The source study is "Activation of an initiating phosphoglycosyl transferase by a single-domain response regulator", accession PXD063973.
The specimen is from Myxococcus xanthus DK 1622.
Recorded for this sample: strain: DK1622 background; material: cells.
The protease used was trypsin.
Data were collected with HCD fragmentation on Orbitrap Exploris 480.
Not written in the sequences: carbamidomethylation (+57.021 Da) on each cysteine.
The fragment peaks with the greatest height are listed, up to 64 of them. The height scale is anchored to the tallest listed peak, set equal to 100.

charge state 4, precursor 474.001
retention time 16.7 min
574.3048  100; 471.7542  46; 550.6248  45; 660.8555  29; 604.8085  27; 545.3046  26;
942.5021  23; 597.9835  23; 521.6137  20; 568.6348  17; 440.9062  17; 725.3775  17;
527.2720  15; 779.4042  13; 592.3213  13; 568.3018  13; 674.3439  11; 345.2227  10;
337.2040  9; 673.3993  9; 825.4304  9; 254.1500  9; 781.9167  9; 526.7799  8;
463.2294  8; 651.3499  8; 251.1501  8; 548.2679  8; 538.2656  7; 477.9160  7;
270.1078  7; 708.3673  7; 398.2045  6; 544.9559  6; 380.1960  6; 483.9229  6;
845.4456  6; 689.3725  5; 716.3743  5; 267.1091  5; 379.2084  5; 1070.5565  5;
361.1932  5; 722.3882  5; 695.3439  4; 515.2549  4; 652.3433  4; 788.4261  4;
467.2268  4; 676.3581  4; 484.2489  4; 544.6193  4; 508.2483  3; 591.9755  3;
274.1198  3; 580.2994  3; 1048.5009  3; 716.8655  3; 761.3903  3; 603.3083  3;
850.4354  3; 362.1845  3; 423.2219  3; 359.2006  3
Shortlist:
* TAASLEHLQPGDKAELGR: 99%
Modified residues: none | Calculated mass: 1891.9752 Da | Explained intensity: 72% | Bond coverage: 14 of 17 | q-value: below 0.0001 | From protein: Heat shock protein 70 family protein (MXAN_5323, Q1D1K0) | Location: 779-796 | Organism: Myxococcus xanthus | Precursor neutral mass: 1891.975 Da
Explained peaks: 251.1501 internal HL | 267.1091 internal EH | 270.1078 internal PGD | 337.2040 y6^2+ | 345.2227 y3 | 362.1845 internal LEH-18 | 379.2084 internal HLQ | 380.1960 internal LEH | 398.2045 internal PGDK | 423.2219 y8^2+ | 440.9062 y12^3+ | 467.2268 internal SLEH | 471.7542 y9^2+ | 483.9229 y13^3+ | 508.2483 internal EHLQ | 521.6137 y14^3+ | 526.7799 y10-18^2+ | 527.2720 y10-17^2+ | 545.3046 y5 | 550.6248 y15^3+ | 574.3048 y16^3+ | 592.3213 y11^2+ | 597.9835 y17^3+ | 652.3433 y12-17^2+ | 660.8555 y12^2+ | 673.3993 y6 | 716.3743 y13-18^2+ | 716.8655 y13-17^2+ | 725.3775 y13^2+ | 781.9167 y14^2+ | 788.4261 y7 | 825.4304 y15^2+ | 845.4456 y8 | 942.5021 y9 | 1070.5565 y10